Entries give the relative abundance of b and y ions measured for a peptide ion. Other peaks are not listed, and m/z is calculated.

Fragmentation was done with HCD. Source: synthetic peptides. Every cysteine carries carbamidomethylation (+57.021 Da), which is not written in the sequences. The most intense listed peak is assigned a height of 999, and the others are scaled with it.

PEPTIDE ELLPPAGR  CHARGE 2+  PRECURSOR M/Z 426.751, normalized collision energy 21
175.12 25 y1
243.13 407 b2
249.15 962 y5^2
305.69 128 y6^2
356.22 85 b3
400.23 175 y4
497.28 999 y5
610.37 145 y6

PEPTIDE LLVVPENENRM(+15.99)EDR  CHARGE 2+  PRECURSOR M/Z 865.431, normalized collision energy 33
175.12 794 y1
227.18 999 b2
290.15 386 y2
326.24 888 b3
419.19 66 y3
425.31 115 b4
540.23 122 y8^2
653.28 204 y10^2
702.81 90 y11^2
752.35 70 y12^2
1305.55 98 y10
1440.72 141 b12
1555.74 84 b13

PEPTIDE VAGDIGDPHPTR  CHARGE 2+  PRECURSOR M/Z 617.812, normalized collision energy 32
171.11 173 b2
175.12 59 y1
343.16 195 b4
373.22 246 y3
446.74 50 y8^2
456.25 41 b5
532.76 92 y10^2
568.28 141 y11^2
607.33 999 y5
628.29 64 b7
722.36 53 y6
779.38 223 y7
862.41 62 b9
892.46 121 y8
1064.51 237 y10
1135.55 90 y11

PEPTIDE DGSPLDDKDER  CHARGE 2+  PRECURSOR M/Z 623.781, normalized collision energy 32
173.06 97 b2
175.12 135 y1
260.09 98 b3
304.16 545 y2
419.19 39 y3
445.71 34 y7^2
494.24 999 y8^2
537.76 98 y9^2
547.28 85 y4
566.27 144 y10^2
662.31 120 y5
777.34 233 y6
828.37 33 b8
890.42 158 y7
943.40 118 b9
987.47 362 y8

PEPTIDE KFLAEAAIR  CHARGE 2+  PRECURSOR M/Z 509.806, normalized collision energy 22
175.12 76 y1
276.17 197 b2
288.20 24 y2
359.24 31 y3
372.22 22 y7^2
389.25 111 b3
430.28 90 y4
445.76 40 y8^2
460.29 79 b4
559.32 159 y5
589.33 56 b5
630.36 326 y6
660.37 41 b6
743.44 660 y7
844.49 62 b8
890.51 999 y8

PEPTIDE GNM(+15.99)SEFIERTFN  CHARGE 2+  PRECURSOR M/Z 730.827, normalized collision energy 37
133.06 259 y1
172.07 526 b2
280.13 100 y2
319.11 298 b3
537.28 430 y4
666.32 676 y5
779.40 594 y6
926.47 999 y7
1055.52 439 y8
1142.55 530 y9

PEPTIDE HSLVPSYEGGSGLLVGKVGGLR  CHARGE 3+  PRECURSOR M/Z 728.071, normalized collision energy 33
175.12 220 y1
225.10 505 b2
288.20 44 y2
311.17 46 b6^2
315.21 191 y6^2
338.18 319 b3
343.72 67 y7^2
393.25 147 y8^2
402.25 241 y4
437.25 621 b4
449.80 83 y9^2
457.22 46 b8^2
501.31 215 y5
514.25 49 b10^2
621.34 63 b6
629.41 68 y6
635.39 56 y14^2
686.43 894 y7
699.91 67 y15^2
784.40 105 b7
785.50 477 y8
873.48 999 y18^2
898.58 344 y9
913.44 144 b8
923.02 149 y19^2
970.46 96 b9
1068.69 135 y11
1171.54 206 b12
1212.74 67 y13
1269.76 165 y14
1284.62 145 b13

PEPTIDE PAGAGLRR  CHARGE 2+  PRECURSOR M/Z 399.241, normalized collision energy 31
169.10 548 b2
175.12 999 y1
226.12 249 b3
297.16 72 b4
315.20 268 y6^2
350.71 405 y7^2
501.33 81 y4
623.36 363 b7
629.38 564 y6
700.42 700 y7

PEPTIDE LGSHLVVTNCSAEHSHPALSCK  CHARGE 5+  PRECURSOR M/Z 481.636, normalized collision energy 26
147.11 274 y1
171.11 161 b2
338.18 999 y6^2
395.20 292 b4
450.22 123 y8^2
507.26 180 y4
508.29 169 b5
518.75 228 y9^2
533.23 134 y14^3
566.92 238 y15^3
577.27 149 b16^3
578.30 146 y5
583.27 124 y10^2
599.94 106 y16^3
607.36 423 b6
618.79 314 y11^2
662.31 797 y12^2
675.35 270 y6
706.42 173 b7
742.32 410 y13^2
799.35 374 y14^2
849.87 240 y15^2
899.40 122 y16^2

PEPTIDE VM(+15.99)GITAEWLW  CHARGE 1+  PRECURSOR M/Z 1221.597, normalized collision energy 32
205.10 114 y1
247.11 702 b2
304.13 999 b3
318.18 150 y2
417.22 469 b4
518.26 185 b5
589.30 270 b6
718.34 378 b7
904.42 252 b8
1017.51 151 b9

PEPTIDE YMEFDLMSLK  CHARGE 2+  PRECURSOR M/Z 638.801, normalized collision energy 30
147.11 50 y1
260.20 36 y2
295.11 273 b2
347.23 176 y3
424.15 92 b3
478.27 105 y4
557.27 6 y9^2
571.22 4 b4
591.35 134 y5
686.25 5 b5
706.38 173 y6
853.45 397 y7
982.49 999 y8
1113.53 249 y9

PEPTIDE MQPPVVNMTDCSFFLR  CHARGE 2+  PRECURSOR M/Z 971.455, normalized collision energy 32
175.12 39 y1
260.11 101 b2
288.20 9 y2
357.16 7 b3
435.27 12 y3
553.28 3 b5
582.34 8 y4
652.35 9 b6
669.37 11 y5
793.38 64 y13^2
829.40 72 y6
841.91 999 y14^2
897.43 11 b8
944.43 29 y7
1045.48 70 y8
1176.52 42 y9
1273.54 13 b11
1290.56 105 y10
1389.63 76 y11
1488.70 23 y12
1585.75 54 y13
1682.80 73 y14

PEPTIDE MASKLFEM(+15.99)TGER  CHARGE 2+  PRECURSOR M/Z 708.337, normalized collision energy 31
175.12 202 y1
203.08 252 b2
290.12 174 b3
304.16 31 y2
361.18 107 y3
418.21 202 b4
462.23 121 y4
531.30 456 b5
563.78 225 y9^2
607.30 451 y10^2
609.27 174 y5
642.82 156 y11^2
678.36 114 b6
738.31 310 y6
807.41 37 b7
885.38 999 y7
998.46 729 y8
1126.56 81 y9
1213.59 108 y10
1241.55 28 b11
1284.63 31 y11